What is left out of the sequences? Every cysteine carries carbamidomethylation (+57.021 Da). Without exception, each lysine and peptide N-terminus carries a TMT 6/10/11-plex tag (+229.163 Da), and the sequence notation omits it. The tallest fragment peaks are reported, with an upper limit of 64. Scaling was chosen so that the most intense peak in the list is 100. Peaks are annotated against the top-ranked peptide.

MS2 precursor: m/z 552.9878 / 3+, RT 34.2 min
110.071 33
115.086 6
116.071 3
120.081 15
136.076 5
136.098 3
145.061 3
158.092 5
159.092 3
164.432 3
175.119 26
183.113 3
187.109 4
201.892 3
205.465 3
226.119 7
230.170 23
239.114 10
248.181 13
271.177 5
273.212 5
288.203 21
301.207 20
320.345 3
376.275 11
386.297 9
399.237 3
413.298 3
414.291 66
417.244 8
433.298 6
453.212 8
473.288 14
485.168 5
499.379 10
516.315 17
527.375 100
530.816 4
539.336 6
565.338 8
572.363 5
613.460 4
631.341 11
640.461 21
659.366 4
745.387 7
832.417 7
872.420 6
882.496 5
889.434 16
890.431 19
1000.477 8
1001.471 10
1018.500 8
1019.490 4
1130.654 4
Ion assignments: 175.119 = y1; 288.203 = y2; 417.244 = y3; 516.315 = y4; 631.341 = y5; 745.387 = y6; 832.417 = y7; 889.434 = y8; 301.207 = b1; 414.291 = b2; 527.375 = b3; 640.461 = b4; 158.092 = y1-NH3; 271.177 = y2-NH3; 399.237 = y3-H2O; 872.420 = y8-NH3; 1000.477 = y9-NH3; 273.212 = a1; 386.297 = a2; 499.379 = a3; 145.061 = internal GS; 230.170 = intact tag
Putative peptide: ALLIQGSNDVEIR [0.99]
Mods: only the fixed ones | Elemental formula: C69[13C]4H126N19[15N]O23 | Precursor error: +0.4 ppm | Bond coverage: 12 of 12 | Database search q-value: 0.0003 | Source protein: Collagen alpha-1(II) chain (COL2A1, P02458) | Position in protein: 1410-1422 | Neutral mass: 1655.942 Da | Order not shown by the fragments: none

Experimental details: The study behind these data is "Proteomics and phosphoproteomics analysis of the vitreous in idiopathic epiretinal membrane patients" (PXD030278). The material is from Homo sapiens. Vitreous lysed with protease and phosphatase inhibitors, acetone-precipitated, trypsin-digested, TMT-labelled, high-pH RP fractionated into 9 fractions, IMAC phosphopeptide enrichment; nanoLC-MS/MS on Orbitrap Exploris 480 with FAIMS, DDA HCD. Proteins were subjected to digestion with trypsin. Instrument and fragmentation method: Orbitrap Exploris 480, HCD.